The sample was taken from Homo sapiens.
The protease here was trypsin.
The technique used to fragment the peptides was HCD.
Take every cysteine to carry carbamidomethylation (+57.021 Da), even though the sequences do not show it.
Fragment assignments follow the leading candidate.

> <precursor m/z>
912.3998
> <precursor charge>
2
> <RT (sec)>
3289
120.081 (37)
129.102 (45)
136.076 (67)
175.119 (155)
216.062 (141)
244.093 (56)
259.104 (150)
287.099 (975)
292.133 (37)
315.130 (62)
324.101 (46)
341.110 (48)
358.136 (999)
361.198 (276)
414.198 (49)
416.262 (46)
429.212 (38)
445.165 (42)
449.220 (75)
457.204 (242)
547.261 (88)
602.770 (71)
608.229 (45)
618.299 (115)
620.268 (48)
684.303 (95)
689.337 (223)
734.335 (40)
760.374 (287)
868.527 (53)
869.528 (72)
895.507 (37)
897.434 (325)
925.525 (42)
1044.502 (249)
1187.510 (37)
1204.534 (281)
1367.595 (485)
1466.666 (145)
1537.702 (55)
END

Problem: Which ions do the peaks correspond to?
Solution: 175.119 y1 +R, 361.198 y2 +W, 547.261 y4 +GE, 618.299 y5 +A, 689.337 y6 +A, 760.374 y7 +A, 897.434 y8 +H, 449.220 y8++, 1044.502 y9 +F, 1204.534 y10 +C, 602.770 y10++, 1367.595 y11 +Y, 684.303 y11++, 1466.666 y12 +V, 1537.702 y13 +A, 216.062 b2 +(carb)-GD, 287.099 b3 +A, 358.136 b4 +A, 457.204 b5 +V, 620.268 b6 +Y, 1187.510 y10-NH3, 259.104 a3, 429.212 a5, 324.101 internal YC, 445.165 internal CFH, 608.229 internal YCFH, 120.081 imm F, 136.076 imm Y

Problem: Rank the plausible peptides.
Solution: (carb)-GDAAVYCFHAAAGEWR [0.99]

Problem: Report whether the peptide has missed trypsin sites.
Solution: No missed cleavages.

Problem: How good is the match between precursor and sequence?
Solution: Computed m/z 912.3996, giving +0.3 ppm error.

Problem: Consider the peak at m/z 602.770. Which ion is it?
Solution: The ion at m/z 602.770 is y10++, corresponding to the last 10 residues (CFHAAAGEWR), charge 2+.

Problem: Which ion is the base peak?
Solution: Ion: b4. m/z: 358.136. Corresponds to the first 4 residues (GDAA), charge 1+.